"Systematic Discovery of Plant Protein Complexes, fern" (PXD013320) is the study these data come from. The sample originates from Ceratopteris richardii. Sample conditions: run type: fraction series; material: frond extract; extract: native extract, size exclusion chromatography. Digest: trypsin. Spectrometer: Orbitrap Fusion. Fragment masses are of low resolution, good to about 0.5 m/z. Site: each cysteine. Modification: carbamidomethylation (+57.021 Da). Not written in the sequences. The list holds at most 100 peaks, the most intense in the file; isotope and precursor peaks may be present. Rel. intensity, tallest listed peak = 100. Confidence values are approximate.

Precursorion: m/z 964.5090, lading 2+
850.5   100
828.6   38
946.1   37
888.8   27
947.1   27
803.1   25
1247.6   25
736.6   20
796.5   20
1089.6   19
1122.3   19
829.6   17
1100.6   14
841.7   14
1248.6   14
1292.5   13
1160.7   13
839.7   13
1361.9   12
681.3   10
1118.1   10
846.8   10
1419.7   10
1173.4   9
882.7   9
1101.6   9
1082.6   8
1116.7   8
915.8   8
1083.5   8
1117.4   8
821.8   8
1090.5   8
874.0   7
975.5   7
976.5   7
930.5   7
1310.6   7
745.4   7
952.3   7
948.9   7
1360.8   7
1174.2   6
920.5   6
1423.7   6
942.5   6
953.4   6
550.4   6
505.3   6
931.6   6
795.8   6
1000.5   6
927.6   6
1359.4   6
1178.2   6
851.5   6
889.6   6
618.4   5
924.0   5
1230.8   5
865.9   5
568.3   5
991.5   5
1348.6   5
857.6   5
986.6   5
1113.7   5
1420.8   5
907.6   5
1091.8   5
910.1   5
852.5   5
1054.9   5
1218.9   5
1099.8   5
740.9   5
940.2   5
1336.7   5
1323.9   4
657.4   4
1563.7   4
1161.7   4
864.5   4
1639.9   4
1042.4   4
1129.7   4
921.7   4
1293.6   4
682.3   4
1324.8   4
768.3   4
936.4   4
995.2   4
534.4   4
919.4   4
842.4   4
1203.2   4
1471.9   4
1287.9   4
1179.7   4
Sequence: EVPELLSANFPILDTNR, secure, 99%
Formula: C86H138N22O28
Calculated monoisotopic mass: 1927.0051 Da
Precursor mass error: -0.9 ppm
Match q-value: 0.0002
From protein: S-formylglutathione hydrolase (KP509_23G021500, A0A8T2RY63)
Organism: Ceratopteris richardii
Neutral mass: 1927.003 Da
Fragment ions:
  505.3 y4
  550.4 b5-H2O
  568.3 b5
  618.4 y5
  681.3 b6
  682.3 b6 iso1
  828.6 y7
  829.6 y7 iso1
  839.7 b8
  841.7 y15-H2O^2+
  850.5 y15^2+
  975.5 y8
  1082.6 b10-H2O
  1089.6 y9
  1090.5 y9 iso1
  1100.6 b10
  1101.6 b10 iso1
  1160.7 y10
  1161.7 y10 iso1
  1179.7 b11-H2O
  1247.6 y11
  1248.6 y11 iso1
  1360.8 y12
  1423.7 b13
  1639.9 b15